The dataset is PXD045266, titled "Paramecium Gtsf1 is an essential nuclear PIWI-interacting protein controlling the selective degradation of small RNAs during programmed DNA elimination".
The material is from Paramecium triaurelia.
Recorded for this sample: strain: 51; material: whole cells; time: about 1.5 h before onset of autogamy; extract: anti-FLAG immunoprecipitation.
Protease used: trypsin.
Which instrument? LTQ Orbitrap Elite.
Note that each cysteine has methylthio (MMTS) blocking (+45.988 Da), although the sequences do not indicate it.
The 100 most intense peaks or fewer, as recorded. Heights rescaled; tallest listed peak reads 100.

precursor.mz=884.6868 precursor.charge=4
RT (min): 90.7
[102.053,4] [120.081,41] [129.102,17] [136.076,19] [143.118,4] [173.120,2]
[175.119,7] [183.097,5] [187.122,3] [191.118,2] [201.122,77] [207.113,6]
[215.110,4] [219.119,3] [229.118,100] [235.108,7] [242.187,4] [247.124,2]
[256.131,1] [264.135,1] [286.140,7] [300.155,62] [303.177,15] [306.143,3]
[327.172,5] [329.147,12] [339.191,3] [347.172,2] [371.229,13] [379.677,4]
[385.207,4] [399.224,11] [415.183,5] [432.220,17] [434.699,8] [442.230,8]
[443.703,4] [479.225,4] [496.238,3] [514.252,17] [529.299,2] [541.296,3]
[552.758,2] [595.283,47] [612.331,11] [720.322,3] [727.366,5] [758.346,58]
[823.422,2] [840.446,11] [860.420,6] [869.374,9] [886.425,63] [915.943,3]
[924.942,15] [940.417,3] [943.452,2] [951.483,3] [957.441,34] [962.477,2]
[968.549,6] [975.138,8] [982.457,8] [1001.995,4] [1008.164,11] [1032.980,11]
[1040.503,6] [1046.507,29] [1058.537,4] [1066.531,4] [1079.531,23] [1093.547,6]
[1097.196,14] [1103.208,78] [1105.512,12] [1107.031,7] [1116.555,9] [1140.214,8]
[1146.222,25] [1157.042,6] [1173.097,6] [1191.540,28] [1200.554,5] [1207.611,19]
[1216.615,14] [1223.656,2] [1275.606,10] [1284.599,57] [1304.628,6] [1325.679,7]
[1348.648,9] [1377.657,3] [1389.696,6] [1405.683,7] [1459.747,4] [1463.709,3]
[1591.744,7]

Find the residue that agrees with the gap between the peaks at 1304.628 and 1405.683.
For a gap of 101.055, the match is threonine (T), with residue mass 101.048.

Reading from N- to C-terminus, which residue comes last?
Arginine (R)

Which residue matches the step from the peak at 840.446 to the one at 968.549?
Here the gap is 128.103, a match for lysine (K) with its residue mass of 128.095.

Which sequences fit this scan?
1. VEAVDVNLKPASTFTN[Deamidated]EKGETISFAQYYEQR: secure, 99%

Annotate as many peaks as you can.
b2 229.118 | y29³⁺ 1103.208 | a2 201.122 | b3 300.155 | y5 758.346 | y22²⁺ 1284.599 | y4 595.283 | immonium F 120.081 | y7 957.441 | y27³⁺ 1046.507 | y9 1191.540 | y30³⁺ 1146.222 | y28³⁺ 1079.531 | b23-H2O²⁺ 1207.611 | immonium Y 136.076 | y3 432.220 | b5 514.252 | y2 303.177 | y15²⁺ 924.942 | b23²⁺ 1216.615 | a4 371.229 | internal DVN 329.147 | b12²⁺ 612.331 | b4 399.224 | y26³⁺ 1008.164 | b8 840.446 | y17²⁺ 1032.980 | y23²⁺ 1348.648 | b21²⁺ 1116.555 | y6-NH3 869.374 | y16²⁺ 982.457 | internal DVNL 442.230 | y25³⁺ 975.138 | y6-H2O²⁺ 434.699 | y13 1591.744 | internal AVD 286.140 | y11 1405.683 | y1 175.119 | internal SF 235.108 | b22²⁺ 1173.097 | internal SF-CO 207.113 | y19²⁺ 1157.042 | y14²⁺ 860.420 | y10 1304.628 | b26²⁺ 1389.696 | b9 968.549 | internal EAVD 415.183 | b7 727.366 | y20²⁺ 1200.554 | y6²⁺ 443.703 | y5²⁺ 379.677 | internal LK 242.187 | internal AVDV 385.207 | y7²⁺ 479.225 | y7-NH3 940.417 | y15-H2O²⁺ 915.943 | b5-H2O 496.238 | internal SFA 306.143 | internal FAQ 347.172 | b12 1223.656 | y8²⁺ 552.758 | b8-NH3 823.422 | internal PAS 256.131